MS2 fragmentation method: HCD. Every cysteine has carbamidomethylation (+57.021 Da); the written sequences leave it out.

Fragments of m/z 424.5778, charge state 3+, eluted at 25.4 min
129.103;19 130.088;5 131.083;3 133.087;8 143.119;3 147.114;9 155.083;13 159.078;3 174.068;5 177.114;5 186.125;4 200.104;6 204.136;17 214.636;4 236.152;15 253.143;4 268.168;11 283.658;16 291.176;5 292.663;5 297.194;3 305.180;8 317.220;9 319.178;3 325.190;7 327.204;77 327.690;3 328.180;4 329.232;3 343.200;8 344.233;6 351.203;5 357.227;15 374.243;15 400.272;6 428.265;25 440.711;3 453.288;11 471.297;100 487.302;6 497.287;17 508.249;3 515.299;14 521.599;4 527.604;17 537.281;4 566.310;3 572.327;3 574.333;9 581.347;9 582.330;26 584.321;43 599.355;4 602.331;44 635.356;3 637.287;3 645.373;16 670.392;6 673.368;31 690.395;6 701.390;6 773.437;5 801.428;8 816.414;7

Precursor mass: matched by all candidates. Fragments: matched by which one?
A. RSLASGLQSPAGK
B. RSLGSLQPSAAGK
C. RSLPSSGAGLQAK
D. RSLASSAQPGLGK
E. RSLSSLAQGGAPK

Select D (RSLASSAQPGLGK).

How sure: confident
Peak annotations:
ion	m/z
y_5	471.30
b_6	602.33
b_6-H2O	584.32
b_7	673.37
y_6-NH3	582.33
b_4	428.27
y_1-H2O	129.10
b_5-H2O	497.29
y_2	204.14
a_7	645.37
b_3	357.23
y_4	374.24
y_5++	236.15
b_5	515.30
int. PG	155.08
int. PGL	268.17
a_6	574.33
y_3	317.22
y_1	147.11
b_8	801.43
int. PGLG	325.19
int. AQ	200.10
a_4	400.27
a_5	487.30
y_7	670.39
y_1-NH3	130.09
a_8	773.44
b_6-H2O++	292.66
y_6	599.36
b_7-H2O++	328.18
y_2-H2O	186.13
b_4++	214.64
a_3	329.23
int. AS-CO	131.08
int. AS	159.08